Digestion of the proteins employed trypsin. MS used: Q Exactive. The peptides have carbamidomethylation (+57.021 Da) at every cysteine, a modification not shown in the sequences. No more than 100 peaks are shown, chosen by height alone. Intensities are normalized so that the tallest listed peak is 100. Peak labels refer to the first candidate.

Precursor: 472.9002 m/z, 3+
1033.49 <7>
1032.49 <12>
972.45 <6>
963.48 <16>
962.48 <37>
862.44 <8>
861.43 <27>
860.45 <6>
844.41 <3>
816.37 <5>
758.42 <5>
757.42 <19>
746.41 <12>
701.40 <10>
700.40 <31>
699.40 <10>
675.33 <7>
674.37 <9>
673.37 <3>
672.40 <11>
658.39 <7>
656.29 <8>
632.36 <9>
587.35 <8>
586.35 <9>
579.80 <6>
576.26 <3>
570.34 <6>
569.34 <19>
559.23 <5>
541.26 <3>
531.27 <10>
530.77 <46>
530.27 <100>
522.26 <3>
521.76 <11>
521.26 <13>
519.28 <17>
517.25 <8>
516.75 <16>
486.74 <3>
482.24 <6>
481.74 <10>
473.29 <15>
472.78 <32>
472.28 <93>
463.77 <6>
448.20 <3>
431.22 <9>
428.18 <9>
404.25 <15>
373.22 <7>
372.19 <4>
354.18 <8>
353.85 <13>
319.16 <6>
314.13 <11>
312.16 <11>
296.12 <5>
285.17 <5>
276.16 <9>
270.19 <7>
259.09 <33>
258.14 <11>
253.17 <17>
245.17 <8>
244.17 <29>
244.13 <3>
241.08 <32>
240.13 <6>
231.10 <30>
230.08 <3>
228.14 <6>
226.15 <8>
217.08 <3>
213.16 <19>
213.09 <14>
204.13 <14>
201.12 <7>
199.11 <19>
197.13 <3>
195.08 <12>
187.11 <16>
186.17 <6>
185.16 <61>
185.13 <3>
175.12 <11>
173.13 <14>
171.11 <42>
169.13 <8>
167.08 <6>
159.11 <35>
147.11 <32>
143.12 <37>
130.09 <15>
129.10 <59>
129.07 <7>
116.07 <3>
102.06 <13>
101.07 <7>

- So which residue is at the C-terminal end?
  K (lysine).

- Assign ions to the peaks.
  147.11 → y1 +K
276.16 → y2 +E
404.25 → y3 +K
519.28 → y4 +D
632.36 → y5 +L
746.41 → y6 +N
861.43 → y7 +D
431.22 → y7²⁺
962.48 → y8 +T
481.74 → y8²⁺
530.27 → y9²⁺ +P
353.85 → y9³⁺
579.80 → y10²⁺ +V
259.09 → b2 +EE
129.10 → y1-H2O
130.09 → y1-NH3
258.14 → y2-H2O
844.41 → y7-NH3
521.26 → y9-H2O²⁺
241.08 → b2-H2O
102.06 → a1
231.10 → a2
296.12 → internal-PTD-H2O
314.13 → internal-PTD
428.18 → internal-PTDN
541.26 → internal-PTDNL
656.29 → internal-PTDNLD
354.18 → y9³⁺ 13C
482.24 → y8²⁺ 13C
521.76 → y9-H2O²⁺ 13C
522.26 → y9-H2O²⁺ 13C2
530.77 → y9²⁺ 13C
531.27 → y9²⁺ 13C2
862.44 → y7 13C
963.48 → y8 13C

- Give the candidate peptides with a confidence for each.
  EEVPTDNLDKEK
Confidence in the match: almost certain, 99%
Close rivals: none close